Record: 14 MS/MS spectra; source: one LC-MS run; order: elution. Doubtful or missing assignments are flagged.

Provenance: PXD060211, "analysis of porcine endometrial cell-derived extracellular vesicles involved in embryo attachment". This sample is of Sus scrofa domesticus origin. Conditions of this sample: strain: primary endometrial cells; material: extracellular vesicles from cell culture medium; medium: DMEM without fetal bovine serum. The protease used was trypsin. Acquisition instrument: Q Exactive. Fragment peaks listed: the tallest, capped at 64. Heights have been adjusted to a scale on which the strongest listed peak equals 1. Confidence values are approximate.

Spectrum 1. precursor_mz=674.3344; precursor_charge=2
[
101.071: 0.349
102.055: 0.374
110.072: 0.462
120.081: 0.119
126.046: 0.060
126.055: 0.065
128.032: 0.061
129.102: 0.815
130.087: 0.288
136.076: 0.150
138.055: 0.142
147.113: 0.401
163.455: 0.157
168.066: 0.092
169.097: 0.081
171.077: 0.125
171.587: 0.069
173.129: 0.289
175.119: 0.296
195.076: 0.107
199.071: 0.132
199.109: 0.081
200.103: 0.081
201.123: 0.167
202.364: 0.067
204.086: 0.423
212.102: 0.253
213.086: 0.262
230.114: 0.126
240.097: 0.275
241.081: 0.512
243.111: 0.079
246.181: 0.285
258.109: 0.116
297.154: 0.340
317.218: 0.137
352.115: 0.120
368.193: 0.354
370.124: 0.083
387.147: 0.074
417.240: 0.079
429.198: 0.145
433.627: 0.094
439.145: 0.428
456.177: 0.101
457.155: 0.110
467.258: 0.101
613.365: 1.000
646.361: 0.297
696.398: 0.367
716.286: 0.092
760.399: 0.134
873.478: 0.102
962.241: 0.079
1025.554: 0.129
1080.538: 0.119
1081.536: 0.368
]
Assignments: 101.07 is a1, 102.06 is immonium E, 129.10 is y1-H2O, 130.09 is y1-NH3, 147.11 is y1, 230.11 is a2, 240.10 is b2-H2O, 241.08 is b2-NH3, 246.18 is y2, 258.11 is b2, 297.15 is internal-PAQ, 317.22 is y3, 368.19 is internal-PAQA, 370.12 is b3-NH3, 387.15 is b3, 456.18 is b4-H2O, 457.16 is b4-NH3, 467.26 is internal-PAQAV, 613.37 is y6, 696.40 is y7-CH4SO, 716.29 is b6-H2O, 760.40 is y7, 873.48 is y8, 1025.55 is y10-CH4SO
Call: QEESLM[Oxidation]PAQAVK at M+1 (prob. 99%)
Molecular formula: C56H95N15O21S
Share of listed intensity explained: 55%

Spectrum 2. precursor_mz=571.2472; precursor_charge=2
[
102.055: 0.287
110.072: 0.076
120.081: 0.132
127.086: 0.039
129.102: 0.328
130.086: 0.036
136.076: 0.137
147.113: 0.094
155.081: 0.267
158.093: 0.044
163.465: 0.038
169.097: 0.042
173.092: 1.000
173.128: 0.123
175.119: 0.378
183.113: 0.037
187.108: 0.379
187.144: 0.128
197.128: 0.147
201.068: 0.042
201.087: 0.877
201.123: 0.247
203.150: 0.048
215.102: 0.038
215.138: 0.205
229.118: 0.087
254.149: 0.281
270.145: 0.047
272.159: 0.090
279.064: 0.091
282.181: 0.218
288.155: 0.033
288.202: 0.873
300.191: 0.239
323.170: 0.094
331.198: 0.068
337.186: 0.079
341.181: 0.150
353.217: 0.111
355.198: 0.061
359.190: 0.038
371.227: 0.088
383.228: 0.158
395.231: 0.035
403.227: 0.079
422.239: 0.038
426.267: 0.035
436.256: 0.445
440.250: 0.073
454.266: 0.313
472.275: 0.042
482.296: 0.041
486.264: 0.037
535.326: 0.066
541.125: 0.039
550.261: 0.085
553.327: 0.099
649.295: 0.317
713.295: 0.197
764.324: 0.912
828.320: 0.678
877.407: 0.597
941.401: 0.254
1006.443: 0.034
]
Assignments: 102.06 is immonium E, 158.09 is y1-NH3, 173.09 is a2, 175.12 is y1, 201.09 is b2, 288.20 is y2, 403.23 is y3, 486.26 is y4-CH4SO, 541.13 is internal-DM[Dioxidation]M[Oxidation]D, 550.26 is y4, 649.30 is y5-CH4SO, 713.30 is y5, 764.32 is y6-CH4SO, 828.32 is y6, 877.41 is y7-CH4SO, 941.40 is y7, 1006.44 is y8-CH4SO
Call: AEIDM[Dioxidation]M[Oxidation]DIR (prob. 90%)
Molecular formula: C44H76N12O19S2
Error: +0.6 ppm
Share of listed intensity explained: 54%

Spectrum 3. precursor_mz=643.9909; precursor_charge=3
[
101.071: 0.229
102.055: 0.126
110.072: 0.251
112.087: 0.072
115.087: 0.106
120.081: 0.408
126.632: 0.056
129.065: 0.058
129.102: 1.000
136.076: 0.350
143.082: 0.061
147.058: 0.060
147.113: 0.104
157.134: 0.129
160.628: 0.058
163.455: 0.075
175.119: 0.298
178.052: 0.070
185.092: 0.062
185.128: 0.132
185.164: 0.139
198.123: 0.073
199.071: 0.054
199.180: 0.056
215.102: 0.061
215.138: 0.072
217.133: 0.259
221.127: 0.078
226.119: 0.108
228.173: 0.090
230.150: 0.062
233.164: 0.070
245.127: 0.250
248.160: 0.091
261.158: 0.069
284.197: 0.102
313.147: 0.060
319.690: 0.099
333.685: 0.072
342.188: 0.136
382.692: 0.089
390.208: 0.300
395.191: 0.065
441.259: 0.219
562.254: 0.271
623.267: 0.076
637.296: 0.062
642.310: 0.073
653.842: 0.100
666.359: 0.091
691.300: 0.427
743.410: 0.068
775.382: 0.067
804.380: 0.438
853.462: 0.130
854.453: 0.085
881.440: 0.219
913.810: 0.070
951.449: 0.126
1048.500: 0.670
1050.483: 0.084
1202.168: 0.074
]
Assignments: 101.07 is immonium Q, 102.06 is immonium E, 112.09 is immonium R-NH3, 120.08 is immonium F, 175.12 is y1, 313.15 is internal-PQS, 333.69 is b6(2+), 342.19 is b3, 390.21 is y3, 441.26 is b4, 562.25 is y5, 666.36 is b6, 691.30 is y6, 804.38 is y7, 951.45 is y8, 1048.50 is y9
Call: ANRVPQSQPFLEGDNTR at M+1 (prob. 99%)
Molecular formula: C81H129N27O28
Share of listed intensity explained: 41%

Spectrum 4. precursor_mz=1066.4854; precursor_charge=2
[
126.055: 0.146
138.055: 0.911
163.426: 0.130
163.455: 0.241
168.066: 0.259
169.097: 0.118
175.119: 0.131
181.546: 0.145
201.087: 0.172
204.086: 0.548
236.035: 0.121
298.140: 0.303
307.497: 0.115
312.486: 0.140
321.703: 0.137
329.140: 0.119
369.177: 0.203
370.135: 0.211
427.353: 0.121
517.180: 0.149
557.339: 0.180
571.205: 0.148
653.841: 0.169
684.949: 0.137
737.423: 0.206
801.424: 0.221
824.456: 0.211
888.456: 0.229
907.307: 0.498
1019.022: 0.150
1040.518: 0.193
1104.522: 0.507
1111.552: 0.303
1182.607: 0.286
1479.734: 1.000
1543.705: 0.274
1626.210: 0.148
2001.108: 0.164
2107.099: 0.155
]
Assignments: 175.12 is y1, 370.14 is b4-H2O, 517.18 is b5, 557.34 is y5, 571.21 is b6-NH3, 737.42 is y7-CH4SO, 801.42 is y7, 824.46 is y8-CH4SO, 888.46 is y8, 1104.52 is y10, 1182.61 is y12-CH4SO, 1479.73 is y15-CH4SO, 1543.71 is y15
Call: ENSGEAPAEAASESPM[Oxidation]PTLAR at M+1 (prob. 85%)
Molecular formula: C86H139N25O36S
Share of listed intensity explained: 39%

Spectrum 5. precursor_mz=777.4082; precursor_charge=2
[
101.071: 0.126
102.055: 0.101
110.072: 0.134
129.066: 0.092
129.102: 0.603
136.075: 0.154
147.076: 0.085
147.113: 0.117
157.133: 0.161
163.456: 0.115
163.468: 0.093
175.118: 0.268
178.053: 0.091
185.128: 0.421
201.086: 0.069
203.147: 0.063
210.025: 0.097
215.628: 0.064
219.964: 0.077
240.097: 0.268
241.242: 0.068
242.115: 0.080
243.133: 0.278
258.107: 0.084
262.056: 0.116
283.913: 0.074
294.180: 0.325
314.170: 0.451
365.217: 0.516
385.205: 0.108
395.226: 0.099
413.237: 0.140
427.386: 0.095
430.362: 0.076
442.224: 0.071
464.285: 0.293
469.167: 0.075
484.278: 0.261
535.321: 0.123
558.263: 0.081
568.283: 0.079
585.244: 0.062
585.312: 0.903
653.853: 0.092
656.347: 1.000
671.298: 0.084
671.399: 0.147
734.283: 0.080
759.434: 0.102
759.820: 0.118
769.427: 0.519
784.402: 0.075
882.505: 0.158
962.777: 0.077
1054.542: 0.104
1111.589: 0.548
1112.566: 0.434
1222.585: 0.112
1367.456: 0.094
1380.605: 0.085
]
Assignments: 101.07 is immonium Q, 102.06 is immonium E, 129.07 is internal-AG, 157.13 is a2, 175.12 is y1, 185.13 is b2, 201.09 is internal-AE, 240.10 is internal-EQ-H2O, 258.11 is internal-EQ, 314.17 is b3, 413.24 is internal-DLIA, 442.22 is b4, 568.28 is y6-NH3, 585.31 is y6, 656.35 is y7, 671.30 is b7, 769.43 is y8, 882.51 is y9, 1111.59 is y12
Call: LAEQGGDLIAPAGGQR at M+1 (prob. 99%)
Molecular formula: C65H109N21O23
Share of listed intensity explained: 48%

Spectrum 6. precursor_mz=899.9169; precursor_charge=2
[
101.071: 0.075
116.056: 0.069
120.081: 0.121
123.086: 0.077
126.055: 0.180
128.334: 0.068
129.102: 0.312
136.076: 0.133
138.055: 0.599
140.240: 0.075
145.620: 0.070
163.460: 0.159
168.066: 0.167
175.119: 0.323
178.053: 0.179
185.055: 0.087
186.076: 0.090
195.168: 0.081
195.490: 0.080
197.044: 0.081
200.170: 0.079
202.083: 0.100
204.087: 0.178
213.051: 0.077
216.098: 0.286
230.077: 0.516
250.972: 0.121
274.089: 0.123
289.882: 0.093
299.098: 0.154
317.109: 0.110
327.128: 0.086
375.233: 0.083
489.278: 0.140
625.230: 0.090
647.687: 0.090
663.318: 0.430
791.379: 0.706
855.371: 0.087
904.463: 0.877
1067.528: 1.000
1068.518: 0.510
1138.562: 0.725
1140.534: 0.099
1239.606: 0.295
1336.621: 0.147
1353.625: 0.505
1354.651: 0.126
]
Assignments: 101.07 is immonium Q, 136.08 is immonium Y, 175.12 is y1, 202.08 is a2, 213.05 is b2-NH3, 216.10 is internal-SQ, 230.08 is b2, 299.10 is b3-H2O, 317.11 is b3, 663.32 is y5, 791.38 is y6, 904.46 is y7, 1067.53 is y8, 1138.56 is y9, 1239.61 is y10, 1336.62 is y11-NH3
Call: DNSQNTAYLQM[Oxidation]NNLR at M+1 (prob. 85%); DNSQN[Deamidated]TAYLQM[Oxidation]NNLR (prob. 10%)
The extra dalton could be deamidation or an isotope peak.
Molecular formula: C72H116N24O28S
Share of listed intensity explained: 55%

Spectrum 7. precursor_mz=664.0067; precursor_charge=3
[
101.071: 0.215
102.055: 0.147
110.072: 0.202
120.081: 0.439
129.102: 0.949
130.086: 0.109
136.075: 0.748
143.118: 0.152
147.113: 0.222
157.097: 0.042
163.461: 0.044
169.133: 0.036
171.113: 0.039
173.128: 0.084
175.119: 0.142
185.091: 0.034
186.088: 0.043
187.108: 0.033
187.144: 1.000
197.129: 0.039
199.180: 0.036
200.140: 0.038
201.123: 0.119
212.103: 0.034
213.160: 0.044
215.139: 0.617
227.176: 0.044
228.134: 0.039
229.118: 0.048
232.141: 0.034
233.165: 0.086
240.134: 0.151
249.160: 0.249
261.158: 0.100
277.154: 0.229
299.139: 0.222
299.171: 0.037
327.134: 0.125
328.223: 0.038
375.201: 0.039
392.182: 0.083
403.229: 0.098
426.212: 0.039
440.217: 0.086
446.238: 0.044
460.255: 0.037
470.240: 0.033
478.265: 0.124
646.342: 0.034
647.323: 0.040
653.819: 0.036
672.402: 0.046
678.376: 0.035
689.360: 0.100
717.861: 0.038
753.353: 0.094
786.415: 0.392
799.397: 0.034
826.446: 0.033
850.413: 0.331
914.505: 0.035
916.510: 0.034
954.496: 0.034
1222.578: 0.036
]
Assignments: 101.07 is immonium Q, 102.06 is immonium E, 120.08 is immonium F, 129.10 is y1-H2O, 130.09 is y1-NH3, 136.08 is immonium Y, 147.11 is y1, 187.14 is a2, 197.13 is b2-H2O, 199.18 is internal-LI-CO, 201.12 is internal-LD-CO, 215.14 is b2, 227.18 is internal-LI, 229.12 is internal-LD, 249.16 is internal-IY-CO, 277.15 is internal-IY, 299.14 is internal-YY-CO, 327.13 is internal-YY, 328.22 is b3, 392.18 is internal-YLD, 440.22 is internal-IYY, 470.24 is internal-PPQF, 689.36 is y6-CH4SO, 753.35 is y6, 786.42 is y7-CH4SO, 850.41 is y7, 914.51 is y8-CH4SO, 1222.58 is y10
Call: TLIYYLDEKPPQFSM[Oxidation]K at M+1 (prob. 75%)

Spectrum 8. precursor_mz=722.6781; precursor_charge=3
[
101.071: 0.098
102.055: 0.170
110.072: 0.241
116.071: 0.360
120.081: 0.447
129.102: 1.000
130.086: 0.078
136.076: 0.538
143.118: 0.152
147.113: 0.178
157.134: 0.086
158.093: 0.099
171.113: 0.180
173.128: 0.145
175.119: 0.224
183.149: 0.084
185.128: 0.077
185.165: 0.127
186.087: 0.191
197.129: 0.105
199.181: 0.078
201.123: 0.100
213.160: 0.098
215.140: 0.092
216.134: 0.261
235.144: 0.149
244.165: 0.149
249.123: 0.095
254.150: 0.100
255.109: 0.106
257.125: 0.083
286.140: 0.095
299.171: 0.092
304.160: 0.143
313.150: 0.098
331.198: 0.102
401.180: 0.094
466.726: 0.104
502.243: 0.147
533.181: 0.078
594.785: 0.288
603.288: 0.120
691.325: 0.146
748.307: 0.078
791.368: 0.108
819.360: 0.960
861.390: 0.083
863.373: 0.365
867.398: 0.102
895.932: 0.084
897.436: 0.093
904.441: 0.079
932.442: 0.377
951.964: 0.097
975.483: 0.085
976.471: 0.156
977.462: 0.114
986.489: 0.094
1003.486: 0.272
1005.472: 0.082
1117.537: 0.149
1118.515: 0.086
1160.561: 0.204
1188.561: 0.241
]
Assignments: 102.06 is immonium E, 116.07 is y1, 120.08 is immonium F, 143.12 is internal-LG-CO, 157.13 is internal-IA-CO, 158.09 is internal-AN-CO, 171.11 is internal-LG, 185.13 is internal-IA, 186.09 is internal-AN, 216.13 is internal-SK, 244.17 is y2, 255.11 is b2-NH3, 257.13 is internal-ANA, 286.14 is internal-LGD, 299.17 is internal-IAN, 331.20 is y3, 401.18 is b7-H2O(2+), 466.73 is b8(2+), 502.24 is b9(2+), 594.79 is b11(2+), 603.29 is b5, 691.33 is y7, 791.37 is a7, 819.36 is b7, 863.37 is y9, 932.44 is b8, 975.48 is a9, 976.47 is y10, 1003.49 is b9, 1117.54 is b10, 1160.56 is a11, 1188.56 is b11
Call: DRPSFSEIANALGDSSADSKP at M+2 (prob. 99%)
Molecular formula: C90H142N26O36
Share of listed intensity explained: 57%

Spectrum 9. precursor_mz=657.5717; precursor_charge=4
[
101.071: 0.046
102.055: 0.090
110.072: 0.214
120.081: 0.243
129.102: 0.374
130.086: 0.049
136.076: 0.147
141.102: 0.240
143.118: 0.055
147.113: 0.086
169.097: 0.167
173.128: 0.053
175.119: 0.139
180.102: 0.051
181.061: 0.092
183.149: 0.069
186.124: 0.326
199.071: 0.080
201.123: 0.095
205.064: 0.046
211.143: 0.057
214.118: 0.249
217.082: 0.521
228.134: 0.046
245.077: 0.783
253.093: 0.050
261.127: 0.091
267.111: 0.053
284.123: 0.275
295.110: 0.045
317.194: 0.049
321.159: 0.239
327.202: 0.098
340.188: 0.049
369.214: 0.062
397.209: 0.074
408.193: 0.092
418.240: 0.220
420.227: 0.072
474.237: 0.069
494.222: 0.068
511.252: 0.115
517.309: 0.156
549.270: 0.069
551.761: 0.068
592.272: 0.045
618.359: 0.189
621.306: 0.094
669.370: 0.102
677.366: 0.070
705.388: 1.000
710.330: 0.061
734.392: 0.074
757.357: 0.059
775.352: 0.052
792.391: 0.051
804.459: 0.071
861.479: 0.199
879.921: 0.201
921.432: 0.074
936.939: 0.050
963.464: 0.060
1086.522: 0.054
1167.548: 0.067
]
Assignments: 102.06 is immonium E, 110.07 is immonium H, 120.08 is immonium F, 129.10 is y1-H2O, 130.09 is y1-NH3, 147.11 is y1, 217.08 is a2, 245.08 is b2, 284.12 is internal-PAD, 321.16 is y2, 340.19 is internal-ELP, 397.21 is internal-LPAD, 420.23 is y3, 511.25 is internal-PADLN, 549.27 is y4, 592.27 is internal-PLEHD, 677.37 is y5, 710.33 is y11(2+), 792.39 is y6, 879.92 is y14(2+), 921.43 is y7, 936.94 is y15(2+), 1086.52 is y18(2+)
Call: DELPADLNPLEHDFVEDKEVC[+71.0371]K at M+1 (prob. 90%)

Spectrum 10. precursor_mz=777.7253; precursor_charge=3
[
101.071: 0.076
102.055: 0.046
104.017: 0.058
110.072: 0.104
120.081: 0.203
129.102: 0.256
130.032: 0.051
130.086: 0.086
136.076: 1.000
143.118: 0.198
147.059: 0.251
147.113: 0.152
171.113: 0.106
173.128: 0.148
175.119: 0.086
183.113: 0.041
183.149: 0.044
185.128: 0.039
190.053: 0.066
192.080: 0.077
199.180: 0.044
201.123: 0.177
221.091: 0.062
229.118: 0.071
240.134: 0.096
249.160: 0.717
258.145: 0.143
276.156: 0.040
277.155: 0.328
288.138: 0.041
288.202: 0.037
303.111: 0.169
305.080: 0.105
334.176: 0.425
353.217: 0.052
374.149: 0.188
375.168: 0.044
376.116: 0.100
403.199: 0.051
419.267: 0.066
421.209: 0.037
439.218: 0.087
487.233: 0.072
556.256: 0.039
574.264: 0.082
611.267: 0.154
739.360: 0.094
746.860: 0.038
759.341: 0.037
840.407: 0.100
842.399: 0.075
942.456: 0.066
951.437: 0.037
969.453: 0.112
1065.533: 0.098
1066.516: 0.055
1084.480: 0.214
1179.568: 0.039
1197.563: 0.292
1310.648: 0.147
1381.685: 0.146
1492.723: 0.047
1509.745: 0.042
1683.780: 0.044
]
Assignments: 101.07 is immonium Q, 102.06 is immonium E, 129.10 is y1-H2O, 130.09 is y1-NH3, 136.08 is immonium Y, 143.12 is internal-GI-CO, 147.11 is y1, 171.11 is internal-GI, 173.13 is internal-IS-CO, 183.11 is internal-IS-H2O, 185.13 is internal-AI, 201.12 is internal-IS, 221.09 is internal-YG, 229.12 is internal-LD, 249.16 is a2, 258.15 is y2-H2O, 276.16 is y2, 277.16 is b2, 288.14 is internal-LC[+71.0371], 303.11 is internal-C[+71.0371]Q, 334.18 is b3, 374.15 is internal-C[+71.0371]QA, 375.17 is internal-SLC[+71.0371], 421.21 is y3-H2O, 439.22 is y3, 487.23 is internal-LC[+71.0371]QA, 611.27 is y5, 739.36 is y6, 746.86 is y13-NH3(2+), 840.41 is y7, 842.40 is y14(2+), 942.46 is y16(2+), 951.44 is y8-H2O, 969.45 is y8, 1084.48 is y9, 1197.56 is y10, 1310.65 is y11, 1381.69 is y12, 1492.72 is y13-NH3, 1509.75 is y13, 1683.78 is y14
Call: LYGISLC[+71.0371]QAILDETKGDYEK at M+1 (prob. 90%)

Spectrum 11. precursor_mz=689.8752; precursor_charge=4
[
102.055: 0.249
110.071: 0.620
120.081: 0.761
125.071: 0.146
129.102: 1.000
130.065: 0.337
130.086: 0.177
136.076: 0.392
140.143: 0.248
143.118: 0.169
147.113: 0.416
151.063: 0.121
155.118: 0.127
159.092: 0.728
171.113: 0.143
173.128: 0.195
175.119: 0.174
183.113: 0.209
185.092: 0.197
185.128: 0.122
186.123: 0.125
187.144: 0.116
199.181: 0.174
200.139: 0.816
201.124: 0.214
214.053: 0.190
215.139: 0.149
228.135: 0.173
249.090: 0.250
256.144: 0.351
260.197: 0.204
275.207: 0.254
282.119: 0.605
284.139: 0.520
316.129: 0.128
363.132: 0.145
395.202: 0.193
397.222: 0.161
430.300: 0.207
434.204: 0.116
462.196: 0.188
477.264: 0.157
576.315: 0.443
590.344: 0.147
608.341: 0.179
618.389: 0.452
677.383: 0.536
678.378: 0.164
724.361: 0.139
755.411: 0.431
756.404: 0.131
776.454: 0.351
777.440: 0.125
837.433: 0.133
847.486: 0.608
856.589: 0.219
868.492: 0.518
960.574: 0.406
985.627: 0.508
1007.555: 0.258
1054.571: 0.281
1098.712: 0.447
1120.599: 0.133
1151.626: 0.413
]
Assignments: 102.06 is immonium E, 120.08 is immonium F, 129.10 is y1-H2O, 130.09 is y1-NH3, 147.11 is y1, 159.09 is immonium W, 185.09 is b2-CH4SO, 249.09 is b2, 275.21 is y2, 363.13 is b3, 434.20 is a4, 462.20 is b4, 477.26 is y4, 590.34 is y5, 677.38 is y6, 776.45 is y7, 847.49 is y8, 960.57 is y9
Call: TM[Oxidation]NVFLKDSITTWEILAVSLSDKK at M+1 (prob. 90%)
Molecular formula: C124H203N29O39S
Share of listed intensity explained: 35%

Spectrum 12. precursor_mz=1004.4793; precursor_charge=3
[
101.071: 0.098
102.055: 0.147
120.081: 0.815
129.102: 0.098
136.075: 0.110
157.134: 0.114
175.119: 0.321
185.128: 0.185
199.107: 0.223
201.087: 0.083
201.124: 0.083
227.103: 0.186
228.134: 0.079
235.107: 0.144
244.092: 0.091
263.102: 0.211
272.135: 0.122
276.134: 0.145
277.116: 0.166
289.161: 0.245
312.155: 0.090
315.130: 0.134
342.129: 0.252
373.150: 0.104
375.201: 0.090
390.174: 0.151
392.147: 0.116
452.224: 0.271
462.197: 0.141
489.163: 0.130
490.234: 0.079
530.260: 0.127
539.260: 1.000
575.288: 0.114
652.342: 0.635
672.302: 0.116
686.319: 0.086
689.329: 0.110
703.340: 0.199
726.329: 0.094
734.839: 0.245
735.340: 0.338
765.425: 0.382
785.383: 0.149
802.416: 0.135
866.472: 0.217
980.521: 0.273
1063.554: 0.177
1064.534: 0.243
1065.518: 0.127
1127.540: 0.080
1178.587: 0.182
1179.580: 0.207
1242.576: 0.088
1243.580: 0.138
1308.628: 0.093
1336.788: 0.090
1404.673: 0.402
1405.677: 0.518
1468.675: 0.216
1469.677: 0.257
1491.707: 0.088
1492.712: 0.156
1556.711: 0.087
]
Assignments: 101.07 is immonium Q, 102.06 is immonium E, 120.08 is immonium F, 136.08 is immonium Y, 157.13 is a2, 175.12 is y1, 185.13 is b2, 199.11 is internal-PE-CO, 201.09 is internal-AE, 201.12 is internal-LS, 227.10 is internal-PE, 228.13 is internal-QV, 235.11 is internal-FD-CO, 244.09 is internal-EN, 263.10 is internal-FD, 272.14 is y2-NH3, 276.13 is internal-FQ, 277.12 is internal-FE, 289.16 is y2, 315.13 is internal-AEN, 342.13 is internal-PED, 375.20 is internal-FQV, 390.17 is internal-NFQ, 392.15 is internal-DFE, 452.22 is y3, 462.20 is internal-AENF, 489.16 is internal-PEDM[Oxidation], 539.26 is y4, 575.29 is b5, 652.34 is y5, 686.32 is y11(2+), 703.34 is b6, 726.33 is y12-NH3(2+), 734.84 is y12(2+), 735.34 is y12(2+) isotope, 765.43 is y6, 785.38 is b7-NH3, 802.42 is b7, 866.47 is y7, 980.52 is y8, 1063.55 is y9-CH4SO, 1127.54 is y9, 1178.59 is y10-CH4SO, 1179.58 is y10-CH4SO isotope, 1242.58 is y10, 1243.58 is y10 isotope, 1404.67 is y12-CH4SO, 1405.68 is y12-CH4SO isotope, 1468.68 is y12, 1469.68 is y12 isotope, 1491.71 is y13-CH4SO, 1492.71 is y13-CH4SO isotope
Call: IAENFQVFDFELSPEDM[Oxidation]NTLLSYNR at M+3 (prob. 99%)
Molecular formula: C134H198N32O45S
Share of listed intensity explained: 89%

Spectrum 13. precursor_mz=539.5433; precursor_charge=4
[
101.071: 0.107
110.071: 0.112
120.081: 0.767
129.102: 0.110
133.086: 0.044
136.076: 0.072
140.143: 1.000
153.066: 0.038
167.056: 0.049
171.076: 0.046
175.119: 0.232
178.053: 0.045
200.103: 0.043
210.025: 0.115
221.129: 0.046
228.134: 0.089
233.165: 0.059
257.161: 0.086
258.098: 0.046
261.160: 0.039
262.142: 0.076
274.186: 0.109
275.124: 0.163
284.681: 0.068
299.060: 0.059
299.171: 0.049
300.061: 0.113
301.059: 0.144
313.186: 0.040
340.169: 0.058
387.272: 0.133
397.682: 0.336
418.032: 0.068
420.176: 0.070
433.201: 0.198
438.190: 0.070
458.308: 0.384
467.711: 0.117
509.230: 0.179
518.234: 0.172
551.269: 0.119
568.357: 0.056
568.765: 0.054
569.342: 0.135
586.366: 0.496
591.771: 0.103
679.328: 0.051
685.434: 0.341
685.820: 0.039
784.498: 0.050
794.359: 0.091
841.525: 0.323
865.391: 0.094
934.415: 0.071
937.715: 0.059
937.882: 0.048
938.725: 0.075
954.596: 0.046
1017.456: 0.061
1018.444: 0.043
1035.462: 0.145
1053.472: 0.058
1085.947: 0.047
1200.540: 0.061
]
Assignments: 101.07 is immonium Q, 110.07 is immonium H, 120.08 is immonium F, 136.08 is immonium Y, 175.12 is y1, 200.10 is internal-QA, 228.13 is internal-VQ, 233.17 is internal-FI-CO, 257.16 is y2-NH3, 261.16 is internal-FI, 274.19 is y2, 275.12 is b2, 299.17 is internal-VQA, 313.19 is internal-QAI, 340.17 is b5(2+), 387.27 is y3, 397.68 is b6(2+), 420.18 is b3-H2O, 433.20 is b7(2+), 438.19 is b3, 458.31 is y4, 467.71 is b8-H2O(2+), 518.23 is b9-H2O(2+), 551.27 is b4, 569.34 is y5-NH3, 586.37 is y5, 591.77 is b10-H2O(2+), 679.33 is b5, 685.43 is y6, 685.82 is b12(2+), 784.50 is y7, 794.36 is b6, 841.53 is y8, 865.39 is b7, 934.42 is b8-H2O, 1035.46 is b9-H2O, 1053.47 is b9, 1200.54 is b10
Call: HHYIQDASTFIGVVQAIVR at M+1 (prob. 99%)
Molecular formula: C98H152N28O27
Share of listed intensity explained: 68%

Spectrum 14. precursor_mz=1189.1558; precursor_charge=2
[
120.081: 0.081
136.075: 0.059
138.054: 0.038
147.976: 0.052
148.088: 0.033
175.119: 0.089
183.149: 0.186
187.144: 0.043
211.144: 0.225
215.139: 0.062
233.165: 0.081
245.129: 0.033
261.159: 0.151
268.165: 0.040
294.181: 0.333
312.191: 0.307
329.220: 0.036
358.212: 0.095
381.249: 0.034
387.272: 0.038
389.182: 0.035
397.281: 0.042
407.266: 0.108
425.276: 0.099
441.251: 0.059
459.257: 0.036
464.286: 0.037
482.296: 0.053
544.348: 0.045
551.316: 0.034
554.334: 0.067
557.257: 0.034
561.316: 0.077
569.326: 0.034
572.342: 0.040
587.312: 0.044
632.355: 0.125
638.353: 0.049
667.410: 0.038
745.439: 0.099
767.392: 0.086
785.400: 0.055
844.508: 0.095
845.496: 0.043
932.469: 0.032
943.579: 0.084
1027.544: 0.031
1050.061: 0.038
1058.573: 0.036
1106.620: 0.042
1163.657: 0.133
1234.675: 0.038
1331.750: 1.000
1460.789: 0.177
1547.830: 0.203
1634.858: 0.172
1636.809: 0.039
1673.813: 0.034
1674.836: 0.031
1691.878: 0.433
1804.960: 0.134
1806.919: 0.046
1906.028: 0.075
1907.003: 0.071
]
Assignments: 120.08 is immonium F, 136.08 is immonium Y, 175.12 is y1, 183.15 is internal-PL-CO, 187.14 is internal-LT-CO, 211.14 is internal-PL, 215.14 is internal-LT, 233.17 is a2, 245.13 is internal-FP, 261.16 is b2, 294.18 is internal-PLT-H2O, 312.19 is internal-PLT, 358.21 is b3, 387.27 is y3, 389.18 is internal-PAGY, 425.28 is internal-PLTL, 459.26 is internal-FPLT, 482.30 is internal-PLTLG, 544.35 is a5, 554.33 is b5-H2O, 561.32 is y4, 569.33 is internal-PLTLGS, 572.34 is b5, 632.36 is y5, 667.41 is b6-H2O, 745.44 is y6, 844.51 is y7, 943.58 is y8, 1027.54 is b10-H2O, 1050.06 is y20-NH3(2+), 1058.57 is y20(2+), 1163.66 is y10, 1331.75 is y12, 1460.79 is y13, 1547.83 is y14, 1634.86 is y15, 1674.84 is y16-NH3, 1691.88 is y16, 1804.96 is y17, 1906.03 is y18
Call: IFPLTLGSSEPAGYVVIAC[+71.0371]LVR at M+1 (prob. 90%)